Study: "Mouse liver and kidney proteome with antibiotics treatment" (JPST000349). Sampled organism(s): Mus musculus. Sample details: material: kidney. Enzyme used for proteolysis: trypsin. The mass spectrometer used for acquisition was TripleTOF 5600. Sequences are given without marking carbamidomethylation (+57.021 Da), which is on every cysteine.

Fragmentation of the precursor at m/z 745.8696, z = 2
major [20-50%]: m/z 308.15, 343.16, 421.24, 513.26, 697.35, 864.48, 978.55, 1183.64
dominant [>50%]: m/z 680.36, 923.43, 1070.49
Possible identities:
  [Gln->pyro-Glu]-QPVIFENPMYAAK, 90%
Modifications: cyclisation to pyroglutamate on the N-terminus
Monoisotopic mass: 1489.7275 Da
Matched intensity: 52%
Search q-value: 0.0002
Protein match: Low-density lipoprotein receptor-related protein 2 (Lrp2, A2ARV4)
Protein's organism: Mus musculus
Peak assignments:
923.43,y(8)
1070.49,y(9) +F
421.24,b(4)
697.35,b(6) +FE